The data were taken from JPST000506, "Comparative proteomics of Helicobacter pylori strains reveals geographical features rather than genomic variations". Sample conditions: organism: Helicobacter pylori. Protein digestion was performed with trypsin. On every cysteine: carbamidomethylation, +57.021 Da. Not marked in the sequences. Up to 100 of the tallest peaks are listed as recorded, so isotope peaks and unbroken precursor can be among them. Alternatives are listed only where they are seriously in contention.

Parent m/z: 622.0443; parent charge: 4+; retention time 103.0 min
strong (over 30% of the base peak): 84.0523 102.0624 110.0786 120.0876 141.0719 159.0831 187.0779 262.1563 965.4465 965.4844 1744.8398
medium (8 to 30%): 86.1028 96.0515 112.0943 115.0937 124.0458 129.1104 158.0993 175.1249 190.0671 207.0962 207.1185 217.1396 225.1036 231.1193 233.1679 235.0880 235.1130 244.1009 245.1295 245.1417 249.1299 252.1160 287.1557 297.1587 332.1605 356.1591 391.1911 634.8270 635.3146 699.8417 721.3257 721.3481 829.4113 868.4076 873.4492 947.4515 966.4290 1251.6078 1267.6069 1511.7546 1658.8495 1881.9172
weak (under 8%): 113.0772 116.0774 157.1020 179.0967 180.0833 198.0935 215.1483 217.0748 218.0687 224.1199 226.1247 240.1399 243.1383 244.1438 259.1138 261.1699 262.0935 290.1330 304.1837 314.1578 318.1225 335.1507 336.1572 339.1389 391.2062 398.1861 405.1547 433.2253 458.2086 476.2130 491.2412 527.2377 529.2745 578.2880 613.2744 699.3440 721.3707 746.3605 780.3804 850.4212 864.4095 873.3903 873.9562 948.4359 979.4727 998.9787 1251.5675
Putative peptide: GEGVM[+15.9949]NHSFLEFRPFSGSVESR (0.99)
Calculated mass: 2484.1492 Da; Error: -0.4 ppm; Intensity explained: 31%; Cleavages seen: 13 of 21; Protein: Large ribosomal subunit assembly factor BipA (bipA, O25225); Location: 459-480; Species: Helicobacter pylori; Observed mass: 2484.148 Da
Fragment annotation: 129.11 = imm. R | 175.12 = y1 | 187.08 = b2 | 244.10 = b3 | 244.14 = y2-H2O | 245.13 = y2-NH3 | 262.16 = y2 | 332.16 = int(PFS) | 339.14 = int(NHS) | 391.19 = y3 | 433.23 = int(EFR) | 476.21 = int(PFSGS) | 634.83 = y11²⁺ | 699.34 = y12²⁺ | 699.84 = y12²⁺ iso1 | 721.35 = y7 | 829.41 = y14²⁺ | 850.42 = y8-H2O | 864.41 = y15-NH3²⁺ | 868.41 = y8 | 947.45 = y9-H2O | 948.44 = y9-NH3 | 965.48 = y9 | 1251.61 = y11-NH3 | 1744.84 = y15 | 1881.92 = y16